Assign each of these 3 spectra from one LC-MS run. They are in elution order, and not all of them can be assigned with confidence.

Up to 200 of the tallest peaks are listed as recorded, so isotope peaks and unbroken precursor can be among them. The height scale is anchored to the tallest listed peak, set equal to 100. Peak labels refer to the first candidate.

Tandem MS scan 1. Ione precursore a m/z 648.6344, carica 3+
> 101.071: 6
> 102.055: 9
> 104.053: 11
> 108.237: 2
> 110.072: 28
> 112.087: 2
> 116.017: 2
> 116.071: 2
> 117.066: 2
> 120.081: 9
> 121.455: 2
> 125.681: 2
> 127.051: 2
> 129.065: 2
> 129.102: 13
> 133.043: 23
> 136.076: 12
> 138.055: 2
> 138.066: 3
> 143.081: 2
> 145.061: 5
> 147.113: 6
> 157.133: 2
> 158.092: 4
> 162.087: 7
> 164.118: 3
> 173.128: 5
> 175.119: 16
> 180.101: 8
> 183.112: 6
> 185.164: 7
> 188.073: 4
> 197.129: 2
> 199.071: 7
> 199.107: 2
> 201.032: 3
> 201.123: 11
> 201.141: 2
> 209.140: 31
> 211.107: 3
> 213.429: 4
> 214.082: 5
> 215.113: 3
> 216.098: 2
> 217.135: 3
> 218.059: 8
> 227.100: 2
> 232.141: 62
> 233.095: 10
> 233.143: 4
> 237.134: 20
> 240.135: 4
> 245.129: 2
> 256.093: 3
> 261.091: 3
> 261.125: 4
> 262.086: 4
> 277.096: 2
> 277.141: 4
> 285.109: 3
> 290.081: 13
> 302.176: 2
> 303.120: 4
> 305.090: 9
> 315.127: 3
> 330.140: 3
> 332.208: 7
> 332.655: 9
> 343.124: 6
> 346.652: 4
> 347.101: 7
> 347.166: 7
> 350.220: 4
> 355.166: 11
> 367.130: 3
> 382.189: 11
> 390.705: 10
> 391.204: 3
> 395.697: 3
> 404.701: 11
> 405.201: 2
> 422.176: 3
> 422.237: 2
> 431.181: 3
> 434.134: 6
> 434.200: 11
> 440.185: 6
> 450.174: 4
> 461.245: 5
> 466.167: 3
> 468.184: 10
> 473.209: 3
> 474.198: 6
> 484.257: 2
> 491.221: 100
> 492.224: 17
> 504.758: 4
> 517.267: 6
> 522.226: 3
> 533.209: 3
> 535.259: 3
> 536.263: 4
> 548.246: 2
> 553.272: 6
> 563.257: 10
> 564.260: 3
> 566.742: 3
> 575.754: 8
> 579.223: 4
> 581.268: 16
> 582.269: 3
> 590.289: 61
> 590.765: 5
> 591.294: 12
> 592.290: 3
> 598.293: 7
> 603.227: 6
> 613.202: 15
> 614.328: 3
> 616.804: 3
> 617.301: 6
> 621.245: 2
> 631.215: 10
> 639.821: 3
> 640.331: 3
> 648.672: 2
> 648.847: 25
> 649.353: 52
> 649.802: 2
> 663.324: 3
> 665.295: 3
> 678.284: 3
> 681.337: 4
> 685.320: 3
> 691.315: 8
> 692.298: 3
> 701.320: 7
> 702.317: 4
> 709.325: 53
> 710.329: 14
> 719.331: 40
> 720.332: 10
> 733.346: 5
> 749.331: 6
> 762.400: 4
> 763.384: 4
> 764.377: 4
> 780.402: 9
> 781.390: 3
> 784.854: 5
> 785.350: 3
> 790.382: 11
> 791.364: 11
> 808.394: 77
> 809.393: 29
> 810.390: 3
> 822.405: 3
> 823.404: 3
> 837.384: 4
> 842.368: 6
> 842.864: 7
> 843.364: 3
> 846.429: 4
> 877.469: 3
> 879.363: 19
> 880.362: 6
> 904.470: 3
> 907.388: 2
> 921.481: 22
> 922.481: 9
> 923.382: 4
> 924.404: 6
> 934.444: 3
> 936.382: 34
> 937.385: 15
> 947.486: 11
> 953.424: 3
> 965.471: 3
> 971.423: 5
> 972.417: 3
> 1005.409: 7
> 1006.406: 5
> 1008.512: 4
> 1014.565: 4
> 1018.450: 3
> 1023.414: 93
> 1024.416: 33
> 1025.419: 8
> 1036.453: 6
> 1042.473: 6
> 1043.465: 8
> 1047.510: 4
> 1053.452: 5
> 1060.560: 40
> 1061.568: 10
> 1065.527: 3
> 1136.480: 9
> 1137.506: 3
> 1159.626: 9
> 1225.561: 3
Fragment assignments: 491.22 (y5), 1023.41 (y10), 808.39 (b8), 232.14 (y2), 590.29 (y6), 709.33 (b7), 719.33 (y7), 936.38 (y9), 1024.42 (y10+i), 809.39 (b8+i), 110.07 (immonium H), 133.04 (immonium C(cam)), 921.48 (b9), 879.36 (y8), 492.22 (y5+i), 175.12 (y1), 581.27 (b6), 937.39 (y9+i), 710.33 (b7+i), 290.08 (int(C[+57.0215]E)), 591.29 (y6+i), 404.70 (b8^2), 791.36 (b8-NH3), 434.20 (y4), 790.38 (b8-H2O), 355.17 (b7^2), 201.12 (int(IS)), 468.18 (b5), 720.33 (y7+i), 563.26 (b6-H2O), 305.09 (int(SGC[+57.0215])), 102.06 (immonium E), 922.48 (b9+i), 780.40 (a8), 218.06 (int(GC[+57.0215])), 691.32 (b7-H2O), 1025.42 (y10+2i), 347.17 (y3), 701.32 (y7-H2O), 347.10 (int(GC[+57.0215]E)), 1005.41 (y10-H2O), 440.19 (y8^2), 434.13 (int(SGC[+57.0215]E)), 101.07 (immonium Q), 553.27 (a6), 880.36 (y8+i), 474.20 (y5-NH3), 183.11 (int(IS-H2O)), 173.13 (int(IS-CO)), 145.06 (int(GS)), 1006.41 (y10-H2O+i), 461.25 (b9^2), 450.17 (b5-H2O), 504.76 (b10^2), 262.09 (int(C[+57.0215]E-CO)), 1008.51 (b10), 233.14 (y2+i), 158.09 (y1-NH3), 346.65 (b7-NH3^2), 215.11 (y2-NH3), 1225.56 (b12), 564.26 (b6-H2O+i), 810.39 (b8+2i), 473.21 (y5-H2O), 692.30 (b7-NH3), 330.14 (y3-NH3), 582.27 (b6+i), 1065.53 (b11), 395.70 (b8-H2O^2), 431.18 (y8-H2O^2), 405.20 (b8^2+i), 117.07 (int(GS-CO)), 112.09 (immonium R-NH3), 127.05 (int(GS-H2O))
Peptide: [+27.9949]-GGSHTIQVISGC[+57.0215]EVGSDGR (speculative, 35%) or GGS[+27.9949]HTIQVISGC[+57.0215]EVGSDGR (speculative, 30%) or GGSHT[+27.9949]IQVISGC[+57.0215]EVGSDGR (speculative, 15%) or another sequence or form (speculative, 20%)
Too few site-determining ions to place the modification firmly.

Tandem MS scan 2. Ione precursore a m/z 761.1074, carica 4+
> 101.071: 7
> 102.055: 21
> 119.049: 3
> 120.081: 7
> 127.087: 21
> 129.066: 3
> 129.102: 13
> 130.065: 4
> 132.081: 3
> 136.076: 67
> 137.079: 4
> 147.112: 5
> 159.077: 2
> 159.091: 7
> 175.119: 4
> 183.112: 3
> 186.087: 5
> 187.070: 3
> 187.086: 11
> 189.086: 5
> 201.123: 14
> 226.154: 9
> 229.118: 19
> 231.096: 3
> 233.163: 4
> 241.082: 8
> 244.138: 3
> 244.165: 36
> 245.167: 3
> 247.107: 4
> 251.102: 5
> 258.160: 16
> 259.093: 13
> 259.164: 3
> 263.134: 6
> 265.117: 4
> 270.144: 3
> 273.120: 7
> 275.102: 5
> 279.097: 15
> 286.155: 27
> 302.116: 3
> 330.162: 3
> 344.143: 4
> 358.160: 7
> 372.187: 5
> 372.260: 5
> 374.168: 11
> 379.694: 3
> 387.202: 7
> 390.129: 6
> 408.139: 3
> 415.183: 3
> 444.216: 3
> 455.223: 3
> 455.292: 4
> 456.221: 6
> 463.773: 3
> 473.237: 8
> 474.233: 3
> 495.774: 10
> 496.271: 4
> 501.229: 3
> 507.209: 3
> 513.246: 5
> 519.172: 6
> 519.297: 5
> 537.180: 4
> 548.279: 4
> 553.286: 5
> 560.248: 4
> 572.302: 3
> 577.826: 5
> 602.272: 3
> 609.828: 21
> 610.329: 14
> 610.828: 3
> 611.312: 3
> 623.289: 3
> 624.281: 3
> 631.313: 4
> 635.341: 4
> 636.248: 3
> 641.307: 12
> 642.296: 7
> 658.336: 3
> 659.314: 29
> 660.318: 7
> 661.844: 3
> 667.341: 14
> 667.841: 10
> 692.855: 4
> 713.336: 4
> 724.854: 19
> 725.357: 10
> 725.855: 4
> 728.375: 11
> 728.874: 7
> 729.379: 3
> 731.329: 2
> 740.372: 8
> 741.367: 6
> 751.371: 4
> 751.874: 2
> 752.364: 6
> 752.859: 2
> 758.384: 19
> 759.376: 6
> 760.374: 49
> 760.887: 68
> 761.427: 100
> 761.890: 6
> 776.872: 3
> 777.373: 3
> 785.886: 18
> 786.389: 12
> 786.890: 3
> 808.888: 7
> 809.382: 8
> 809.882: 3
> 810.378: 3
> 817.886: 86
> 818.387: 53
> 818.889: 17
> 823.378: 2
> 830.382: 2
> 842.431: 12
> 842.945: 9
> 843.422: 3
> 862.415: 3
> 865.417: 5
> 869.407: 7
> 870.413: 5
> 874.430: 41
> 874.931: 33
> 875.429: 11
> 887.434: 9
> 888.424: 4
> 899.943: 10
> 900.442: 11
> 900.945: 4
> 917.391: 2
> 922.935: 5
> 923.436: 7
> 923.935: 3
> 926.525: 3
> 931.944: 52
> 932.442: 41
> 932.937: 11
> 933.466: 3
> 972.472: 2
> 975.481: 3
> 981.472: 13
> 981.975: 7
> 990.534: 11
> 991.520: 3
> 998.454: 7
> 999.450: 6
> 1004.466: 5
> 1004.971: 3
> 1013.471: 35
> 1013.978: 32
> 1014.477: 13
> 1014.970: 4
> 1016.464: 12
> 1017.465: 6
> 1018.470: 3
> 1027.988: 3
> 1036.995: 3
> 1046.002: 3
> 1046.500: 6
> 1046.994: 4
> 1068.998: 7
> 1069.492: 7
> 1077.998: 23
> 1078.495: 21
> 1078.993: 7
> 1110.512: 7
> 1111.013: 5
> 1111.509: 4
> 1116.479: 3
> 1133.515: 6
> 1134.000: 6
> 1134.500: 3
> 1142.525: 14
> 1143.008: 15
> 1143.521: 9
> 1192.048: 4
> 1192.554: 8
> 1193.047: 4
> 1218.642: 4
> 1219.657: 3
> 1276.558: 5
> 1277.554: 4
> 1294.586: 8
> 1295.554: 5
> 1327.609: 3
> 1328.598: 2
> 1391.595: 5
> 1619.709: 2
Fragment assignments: 817.89 (y14^2), 136.08 (immonium Y), 818.39 (y14^2+i), 931.94 (y16^2), 932.44 (y16^2+i), 874.43 (y15^2), 244.17 (y2), 1013.47 (y17^2), 874.93 (y15^2+i), 1013.98 (y17^2+i), 659.31 (b6), 286.16 (b2), 1078.00 (y18^2), 1078.50 (y18^2+i), 609.83 (y10^2), 102.06 (immonium E), 758.38 (b7), 724.85 (y12^2), 229.12 (int(VE)), 785.89 (y14-CH4SO^2), 818.89 (y14^2+2i), 258.16 (a2), 279.10 (int(YD)), 667.34 (y11^2), 201.12 (int(VE-CO)), 1142.53 (y19^2), 610.33 (y10^2+i), 981.47 (y17-CH4SO^2), 129.10 (y1-H2O), 259.09 (int(EE)), 1014.48 (precursor^3), 641.31 (b6-H2O), 786.39 (y14-CH4SO^2+i), 1016.46 (b9), 842.43 (y15-CH4SO^2), 900.44 (y16-CH4SO^2+i), 875.43 (y15^2+2i), 990.53 (y8), 932.94 (y16^2+2i), 374.17 (int(TSGQ)), 495.77 (y8^2), 725.36 (y12^2+i), 667.84 (y11^2+i), 899.94 (y16-CH4SO^2), 887.43 (b8), 226.15 (y2-H2O), 740.37 (b7-H2O), 1192.55 (y20^2+i), 241.08 (int(EE-H2O)), 1069.49 (y18-H2O^2+i), 808.89 (y14-H2O^2), 981.98 (y17-CH4SO^2+i), 1078.99 (y18^2+2i), 998.45 (b9-H2O), 1069.00 (y18-H2O^2), 273.12 (int(SGQ)), 387.20 (b3), 923.44 (y16-NH3^2), 159.09 (immonium W), 660.32 (b6+i), 101.07 (immonium Q), 869.41 (b8-H2O), 1110.51 (y19-CH4SO^2), 358.16 (int(VEE)), 1046.50 (y18-CH4SO^2+i), 999.45 (b9-H2O+i), 1134.00 (y19-NH3^2), 390.13 (int(EYD-H2O)), 456.22 (b4-H2O), 1017.47 (b9+i), 1133.52 (y19-H2O^2), 577.83 (y10-CH4SO^2), 1276.56 (b11-H2O), 147.11 (y1), 922.94 (y16-H2O^2), 865.42 (y15-H2O^2), 1111.01 (y19-CH4SO^2+i), 189.09 (int(TS)), 372.19 (int(SGQV)), 519.30 (y4), 1004.47 (y17-H2O^2), 186.09 (int(GQ)), 870.41 (b8-H2O+i), 553.29 (y9^2), 513.25 (b5-H2O), 251.10 (int(YD-CO)), 372.26 (y3), 344.14 (int(DLD)), 1218.64 (y10), 1192.05 (y20^2), 496.27 (y8^2+i), 635.34 (y11-CH4SO^2), 137.08 (immonium Y+i), 692.86 (y12-CH4SO^2), 1111.51 (y19-CH4SO^2+2i), 1277.55 (b11-H2O+i), 900.95 (y16-CH4SO^2+2i), 1046.99 (y18-CH4SO^2+2i), 631.31 (y5-NH3), 537.18 (int(EEYD)), 751.37 (y13-H2O^2), 725.86 (y12^2+2i), 1193.05 (y20^2+2i), 259.16 (a2+i), 1004.97 (y17-H2O^2+i), 507.21 (int(YDLD)), 474.23 (b4), 610.83 (y10^2+2i), 408.14 (int(EYD)), 1018.47 (b9+2i), 245.17 (y2+i), 187.07 (int(DA)), 923.94 (y16-NH3^2+i), 415.18 (int(DLDA)), 231.10 (int(EE-CO)), 1134.50 (y19-NH3^2+i), 786.89 (y14-CH4SO^2+2i), 1046.00 (y18-CH4SO^2), 658.34 (y11-H2O^2), 244.14 (int(SR)), 463.77 (y8-CH4SO^2), 751.87 (y13-H2O^2+i), 159.08 (int(DA-CO))
Peptide: VWTSGQVEEYDLDADDIN[+0.9840]SRVEM[+15.9949]KPK (firm, 99%)
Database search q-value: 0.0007 | Species: Mus musculus

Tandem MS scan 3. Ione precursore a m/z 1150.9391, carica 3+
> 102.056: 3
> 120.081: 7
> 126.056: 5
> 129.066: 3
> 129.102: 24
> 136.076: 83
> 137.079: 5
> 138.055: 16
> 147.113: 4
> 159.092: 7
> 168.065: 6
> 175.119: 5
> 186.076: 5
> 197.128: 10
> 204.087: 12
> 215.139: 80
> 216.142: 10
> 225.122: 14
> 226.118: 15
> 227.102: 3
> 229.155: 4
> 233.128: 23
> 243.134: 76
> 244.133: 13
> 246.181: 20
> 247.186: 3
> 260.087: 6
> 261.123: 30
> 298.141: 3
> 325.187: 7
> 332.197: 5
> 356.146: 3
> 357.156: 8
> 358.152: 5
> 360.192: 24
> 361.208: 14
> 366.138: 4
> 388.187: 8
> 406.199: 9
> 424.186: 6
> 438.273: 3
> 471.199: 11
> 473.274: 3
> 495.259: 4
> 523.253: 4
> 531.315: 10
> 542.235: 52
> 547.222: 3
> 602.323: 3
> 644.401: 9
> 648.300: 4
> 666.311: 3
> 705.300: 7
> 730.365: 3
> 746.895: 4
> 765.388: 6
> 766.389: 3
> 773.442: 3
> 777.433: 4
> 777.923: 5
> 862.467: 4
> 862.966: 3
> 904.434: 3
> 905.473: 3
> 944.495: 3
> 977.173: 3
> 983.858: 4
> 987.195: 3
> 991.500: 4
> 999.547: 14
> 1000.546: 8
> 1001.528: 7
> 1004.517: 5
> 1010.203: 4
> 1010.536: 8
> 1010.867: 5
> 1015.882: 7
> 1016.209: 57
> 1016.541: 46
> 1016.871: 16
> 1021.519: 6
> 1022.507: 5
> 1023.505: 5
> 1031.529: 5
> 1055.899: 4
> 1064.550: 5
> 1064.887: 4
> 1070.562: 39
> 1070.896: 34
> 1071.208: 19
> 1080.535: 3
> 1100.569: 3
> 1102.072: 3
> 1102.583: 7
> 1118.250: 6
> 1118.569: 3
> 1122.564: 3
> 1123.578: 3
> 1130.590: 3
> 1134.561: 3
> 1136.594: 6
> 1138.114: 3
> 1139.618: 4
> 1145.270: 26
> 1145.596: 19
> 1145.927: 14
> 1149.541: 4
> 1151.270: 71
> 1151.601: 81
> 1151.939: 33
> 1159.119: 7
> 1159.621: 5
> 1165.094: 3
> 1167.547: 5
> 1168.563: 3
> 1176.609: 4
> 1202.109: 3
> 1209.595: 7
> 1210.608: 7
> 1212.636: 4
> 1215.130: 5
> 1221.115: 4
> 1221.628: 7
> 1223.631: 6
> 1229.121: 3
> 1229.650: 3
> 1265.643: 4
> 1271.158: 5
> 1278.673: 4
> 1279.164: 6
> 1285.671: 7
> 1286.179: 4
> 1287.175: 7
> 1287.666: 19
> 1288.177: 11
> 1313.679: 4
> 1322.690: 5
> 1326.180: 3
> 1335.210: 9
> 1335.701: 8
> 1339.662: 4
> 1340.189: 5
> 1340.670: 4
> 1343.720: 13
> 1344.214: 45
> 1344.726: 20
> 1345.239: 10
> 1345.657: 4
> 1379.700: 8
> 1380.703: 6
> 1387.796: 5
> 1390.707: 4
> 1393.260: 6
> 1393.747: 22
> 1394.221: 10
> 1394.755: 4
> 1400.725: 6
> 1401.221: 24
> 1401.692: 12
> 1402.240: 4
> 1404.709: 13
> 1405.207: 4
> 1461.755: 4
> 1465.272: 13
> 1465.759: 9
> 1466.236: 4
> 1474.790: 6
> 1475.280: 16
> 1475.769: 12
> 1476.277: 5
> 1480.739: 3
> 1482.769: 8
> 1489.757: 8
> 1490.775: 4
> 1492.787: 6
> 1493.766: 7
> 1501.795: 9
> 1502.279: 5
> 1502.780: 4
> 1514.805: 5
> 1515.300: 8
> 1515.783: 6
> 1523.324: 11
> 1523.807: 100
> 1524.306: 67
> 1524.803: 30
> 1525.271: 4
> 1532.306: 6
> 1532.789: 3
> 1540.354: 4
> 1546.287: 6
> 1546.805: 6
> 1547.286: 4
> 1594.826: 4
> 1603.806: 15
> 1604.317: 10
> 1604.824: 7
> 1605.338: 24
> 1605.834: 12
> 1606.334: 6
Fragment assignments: 136.08 (immonium Y), 215.14 (a2), 243.13 (b2), 1145.27 (precursor-NH3^3), 360.19 (int(PYV)), 246.18 (y2), 1287.67 (y23^2+i), 1145.60 (precursor-NH3^3+i), 1475.28 (y26^2+i), 1603.81 (y15-H2O), 361.21 (y3), 1145.93 (precursor-NH3^3+2i), 225.12 (b2-H2O), 1343.72 (y24^2), 1523.32 (y27^2), 1288.18 (y23^2+2i), 531.32 (y5), 216.14 (a2+i), 1501.80 (b12), 406.20 (b3), 1335.21 (y24-NH3^2), 644.40 (y6), 1379.70 (y13), 388.19 (b3-H2O), 1335.70 (y24-NH3^2+i), 1515.30 (y27-NH3^2+i), 1015.88 (y27^3), 1210.61 (y11+i), 1102.58 (y20^2+i), 1209.60 (y11), 1287.18 (y23^2), 1279.16 (y23-NH3^2+i), 1393.26 (y25^2), 1021.52 (y9), 1380.70 (y13+i), 1474.79 (y26^2), 765.39 (b6), 424.19 (int(YPY)), 1492.79 (y14), 137.08 (immonium Y+i), 1322.69 (y12), 1514.81 (y27-NH3^2), 1594.83 (b28-NH3^2), 523.25 (int(YPYV)), 1278.67 (y23-NH3^2), 229.16 (y2-NH3), 648.30 (b5-H2O), 746.90 (y14^2), 1480.74 (b26-NH3^2), 102.06 (a1), 1122.56 (y10), 473.27 (int(PYVI)), 666.31 (b5), 1102.07 (y20^2), 773.44 (y7), 766.39 (b6+i), 247.19 (y2+i)
Peptide: EIYPYVIQELRPTLNELGISTPEELGLDKV + a sodium ion in place of a proton (+21.982 Da) (site open) (good, 90%)
Species: Mus musculus

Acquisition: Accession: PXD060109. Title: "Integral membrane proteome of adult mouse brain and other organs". The analysed material came from Mus musculus. Sample details: genotype: wild type; material: spleen; extract: integral membrane fraction (carbonate-extracted); time: adult. The proteins had been digested by trypsin.